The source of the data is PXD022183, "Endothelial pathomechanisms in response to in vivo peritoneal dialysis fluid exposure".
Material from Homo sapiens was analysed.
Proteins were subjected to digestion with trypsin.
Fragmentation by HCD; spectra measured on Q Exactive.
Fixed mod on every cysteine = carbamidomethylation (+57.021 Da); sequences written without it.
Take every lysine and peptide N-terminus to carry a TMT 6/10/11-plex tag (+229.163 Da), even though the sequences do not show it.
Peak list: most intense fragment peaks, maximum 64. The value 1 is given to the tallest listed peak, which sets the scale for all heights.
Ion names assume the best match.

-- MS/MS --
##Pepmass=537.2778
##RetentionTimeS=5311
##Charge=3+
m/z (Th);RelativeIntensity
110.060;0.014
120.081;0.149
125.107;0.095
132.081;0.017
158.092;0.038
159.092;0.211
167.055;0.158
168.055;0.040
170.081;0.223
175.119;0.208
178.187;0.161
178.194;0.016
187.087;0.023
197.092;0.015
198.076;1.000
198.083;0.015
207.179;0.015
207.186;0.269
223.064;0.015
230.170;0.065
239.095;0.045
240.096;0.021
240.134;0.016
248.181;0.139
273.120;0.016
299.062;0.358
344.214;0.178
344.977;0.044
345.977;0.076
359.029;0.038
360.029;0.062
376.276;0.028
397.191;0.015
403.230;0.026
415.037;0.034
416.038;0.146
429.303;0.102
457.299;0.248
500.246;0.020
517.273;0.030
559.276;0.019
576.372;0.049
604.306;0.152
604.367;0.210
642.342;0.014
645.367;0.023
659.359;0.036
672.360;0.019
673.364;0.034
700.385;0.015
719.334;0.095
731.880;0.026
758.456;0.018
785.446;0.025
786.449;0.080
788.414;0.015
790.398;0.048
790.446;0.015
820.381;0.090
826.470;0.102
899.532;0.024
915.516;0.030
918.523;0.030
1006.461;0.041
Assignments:
175.119  y1
403.230  y3
517.273  y4
604.306  y5
719.334  y6
820.381  y7
1006.461  y8
344.214  b1
457.299  b2
604.367  b3
790.446  b4
158.092  y1-NH3
273.120  y2-NH3
500.246  y4-NH3
429.303  a2
576.372  a3
120.081  immonium F
159.092  immonium W
230.170  intact tag
Assignment: NIFWTDSNLDR (confidence 0.99)
Mods: only the fixed ones
Intensity explained: 35%
Backbone bonds with an ion: 9 of 10
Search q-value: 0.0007
Source protein: Nidogen-1 (NID1, P14543)
Position in protein: 1034-1044
Neutral mass: 1608.812 Da
Order taken from the database: L9-D10